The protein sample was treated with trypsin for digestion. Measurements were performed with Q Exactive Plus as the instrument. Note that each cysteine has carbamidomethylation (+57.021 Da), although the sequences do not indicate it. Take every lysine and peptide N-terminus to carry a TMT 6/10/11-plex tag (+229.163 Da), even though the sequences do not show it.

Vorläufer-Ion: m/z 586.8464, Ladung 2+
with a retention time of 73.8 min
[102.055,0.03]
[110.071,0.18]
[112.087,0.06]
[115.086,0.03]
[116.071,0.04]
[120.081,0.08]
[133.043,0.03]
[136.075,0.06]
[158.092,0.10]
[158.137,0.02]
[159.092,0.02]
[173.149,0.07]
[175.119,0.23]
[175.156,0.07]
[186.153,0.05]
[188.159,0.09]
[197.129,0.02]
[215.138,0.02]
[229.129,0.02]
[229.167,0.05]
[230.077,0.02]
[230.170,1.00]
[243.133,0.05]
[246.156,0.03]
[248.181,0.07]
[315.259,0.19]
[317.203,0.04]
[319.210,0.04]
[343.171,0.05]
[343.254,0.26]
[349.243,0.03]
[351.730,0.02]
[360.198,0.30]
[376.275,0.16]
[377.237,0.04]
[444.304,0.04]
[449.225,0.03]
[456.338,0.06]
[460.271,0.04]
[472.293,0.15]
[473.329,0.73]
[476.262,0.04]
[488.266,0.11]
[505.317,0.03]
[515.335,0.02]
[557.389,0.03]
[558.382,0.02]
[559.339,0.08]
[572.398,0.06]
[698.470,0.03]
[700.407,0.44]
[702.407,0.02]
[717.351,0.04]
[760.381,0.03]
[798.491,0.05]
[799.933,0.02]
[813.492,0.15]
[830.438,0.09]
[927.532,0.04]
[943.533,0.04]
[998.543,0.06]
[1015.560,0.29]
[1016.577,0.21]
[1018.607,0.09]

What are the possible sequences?
* ILEIDNAR	99%

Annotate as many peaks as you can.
{"102.055": "immonium E", "112.087": "immonium R-NH3", "158.092": "y1-NH3", "175.119": "y1", "229.129": "y2-NH3", "230.170": "intact tag", "246.156": "y2", "315.259": "a1", "343.171": "y3-NH3", "343.254": "b1", "360.198": "y3", "456.338": "b2", "557.389": "a3", "698.470": "b4", "717.351": "y6", "813.492": "b5", "830.438": "y7", "927.532": "b6"}

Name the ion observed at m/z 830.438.
The ion at m/z 830.438 is y7, corresponding to the last 7 residues (LEIDNAR), charge 1+.

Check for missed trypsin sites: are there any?
Missed sites: 0.